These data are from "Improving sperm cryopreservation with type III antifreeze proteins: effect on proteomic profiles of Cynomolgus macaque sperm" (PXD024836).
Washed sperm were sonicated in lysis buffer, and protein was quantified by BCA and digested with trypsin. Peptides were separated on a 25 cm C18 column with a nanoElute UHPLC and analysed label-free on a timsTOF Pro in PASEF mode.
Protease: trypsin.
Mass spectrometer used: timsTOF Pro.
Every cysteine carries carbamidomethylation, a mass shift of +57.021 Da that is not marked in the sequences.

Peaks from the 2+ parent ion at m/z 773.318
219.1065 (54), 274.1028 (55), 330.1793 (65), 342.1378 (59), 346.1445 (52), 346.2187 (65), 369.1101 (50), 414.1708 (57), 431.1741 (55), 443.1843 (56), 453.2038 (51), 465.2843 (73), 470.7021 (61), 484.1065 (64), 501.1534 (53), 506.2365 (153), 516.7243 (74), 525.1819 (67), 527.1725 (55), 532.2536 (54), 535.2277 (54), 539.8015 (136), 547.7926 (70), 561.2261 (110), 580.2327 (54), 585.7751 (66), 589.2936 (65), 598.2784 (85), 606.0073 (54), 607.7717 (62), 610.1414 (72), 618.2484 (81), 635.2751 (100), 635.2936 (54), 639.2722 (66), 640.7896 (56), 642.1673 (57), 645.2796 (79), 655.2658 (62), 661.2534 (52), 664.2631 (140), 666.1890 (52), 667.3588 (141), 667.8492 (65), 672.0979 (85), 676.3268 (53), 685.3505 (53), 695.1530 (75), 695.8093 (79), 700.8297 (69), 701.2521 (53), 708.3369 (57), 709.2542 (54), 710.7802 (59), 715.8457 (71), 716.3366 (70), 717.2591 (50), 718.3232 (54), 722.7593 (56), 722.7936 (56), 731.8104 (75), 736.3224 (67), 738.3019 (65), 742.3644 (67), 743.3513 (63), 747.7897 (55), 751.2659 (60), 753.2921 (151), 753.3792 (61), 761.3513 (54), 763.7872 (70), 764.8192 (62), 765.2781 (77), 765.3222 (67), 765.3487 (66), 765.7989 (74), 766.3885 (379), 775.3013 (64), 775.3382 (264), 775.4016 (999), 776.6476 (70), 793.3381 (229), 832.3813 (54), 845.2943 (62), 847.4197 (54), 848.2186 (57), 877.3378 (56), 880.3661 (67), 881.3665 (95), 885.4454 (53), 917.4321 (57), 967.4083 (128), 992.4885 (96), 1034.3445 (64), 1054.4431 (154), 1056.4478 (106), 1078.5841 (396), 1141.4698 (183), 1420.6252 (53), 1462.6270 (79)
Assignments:
mz,ion
506.2365,y4
635.2751,y5 +E
736.3224,y6 +T
793.3381,y7 +G
880.3661,y8 +S
967.4083,y9 +S
1054.4431,y10 +S
1141.4698,y11 +S
664.2631,y13^2 +GE
219.1065,b2 +AF
753.2921,b8
618.2484,y5-NH3
718.3232,y6-H2O
775.3382,y7-H2O
655.2658,y13-H2O^2
561.2261,b6-H2O
764.8192,precursor-NH3^2
274.1028,int. GES
765.3222,precursor-NH3^2 M+1
Putative peptide: AFGESSSSGTEMNNK (confidence 0.99)
Mods: none | Bond coverage: 9 of 14 | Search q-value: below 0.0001 | Termini: one end was not made by the enzyme